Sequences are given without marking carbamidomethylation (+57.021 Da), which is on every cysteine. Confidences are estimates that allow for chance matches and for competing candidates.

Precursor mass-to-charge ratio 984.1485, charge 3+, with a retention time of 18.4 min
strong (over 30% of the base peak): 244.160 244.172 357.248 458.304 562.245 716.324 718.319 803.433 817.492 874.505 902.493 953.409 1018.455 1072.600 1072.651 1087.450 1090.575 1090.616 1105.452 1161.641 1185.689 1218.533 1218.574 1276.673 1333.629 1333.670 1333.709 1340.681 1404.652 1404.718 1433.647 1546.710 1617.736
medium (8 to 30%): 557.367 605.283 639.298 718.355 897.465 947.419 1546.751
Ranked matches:
1. FMGPEGVGNESISQIAGDASEGM(ox)LVTLPK (fairly high)
Mods: oxidation on M23
Calculated mass: 2949.4100 Da
Precursor error: +4.6 ppm
Explained intensity: 48%
Cleavages seen: 13 of 28
Protein: Branched-chain amino acid ABC transporter substrate-binding protein (YA0595_17825, A0AAW4E0Z7)
Location: 249-277
Organism: Pseudomonas syringae
Measured neutral mass: 2949.424 Da
Ions assigned:
- y3 +LPK, 357.25
- y4 +T, 458.30
- y5 +V, 557.37
- y7 +M(ox)L, 817.49
- y8 +G, 874.51
- y10 +SE, 1090.58
- y11 +A, 1161.64
- y13 +GD, 1333.67
- y14 +A, 1404.72
- b7, 718.32
- b11, 1105.45
- b12 +I, 1218.53
- b14 +SQ, 1433.65
- b15 +I, 1546.71
- b16 +A, 1617.74
- b11-H2O, 1087.45

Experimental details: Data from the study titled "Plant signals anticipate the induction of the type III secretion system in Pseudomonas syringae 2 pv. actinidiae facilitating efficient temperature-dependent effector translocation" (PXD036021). Organism: Pseudomonas syringae. Protein cleavage by trypsin. Source instrument: TripleTOF 5600.